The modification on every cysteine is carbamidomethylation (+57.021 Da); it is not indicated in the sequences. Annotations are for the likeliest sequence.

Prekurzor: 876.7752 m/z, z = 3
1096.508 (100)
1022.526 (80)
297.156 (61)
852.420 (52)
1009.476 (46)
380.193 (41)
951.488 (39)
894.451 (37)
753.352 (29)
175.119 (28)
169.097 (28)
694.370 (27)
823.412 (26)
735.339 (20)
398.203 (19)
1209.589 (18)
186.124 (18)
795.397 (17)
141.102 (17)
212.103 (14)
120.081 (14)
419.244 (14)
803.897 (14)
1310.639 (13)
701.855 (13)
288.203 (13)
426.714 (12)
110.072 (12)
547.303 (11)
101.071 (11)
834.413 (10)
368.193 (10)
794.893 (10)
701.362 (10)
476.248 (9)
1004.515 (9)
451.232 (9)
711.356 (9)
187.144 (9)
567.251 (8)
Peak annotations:
y1 +R	175.119
y2 +L	288.203
y3 +M	419.244
y4 +Q	547.303
y5 +F	694.370
y6 +E	823.412
y7 +A	894.451
y8 +N[+0.9840]	1009.476
y9 +S	1096.508
y10 +L	1209.589
y11 +T	1310.639
y14(2+) +PAQ	803.897
b6	567.251
b8 +SV	753.352
b9 +V	852.420
b9(2+)	426.714
b10 +V	951.488
b10(2+)	476.248
b11 +A	1022.526
y14-18(2+)	794.893
b8-18	735.339
b9-18	834.413
b11-18	1004.515
b15-18(2+)	701.362
b15-17(2+)	701.855
internal AP-28	141.102
internal AP	169.097
internal PAQ	297.156
internal APAQ	368.193
internal PAQT	398.203
immonium Q	101.071
immonium H	110.072
immonium F	120.081
y14-18(2+) 13C	795.397
Putative peptide: GVHTGDSVVVAPAQTLSN[+0.9840]AEFQMLR
Confidence: very strong
Formula: C113H182N32O38S
Calculated monoisotopic mass: 2627.3014 Da
Error: +0.9 ppm
Measured neutral mass: 2627.304 Da
Residues the ladder does not order: G1-D6, S7-V8, P12-Q14

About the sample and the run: The sample is from Homo sapiens. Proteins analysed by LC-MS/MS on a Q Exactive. Sample conditions: method: Q Exactive, LC-MS/MS. For these spectra the fragmentation method was HCD.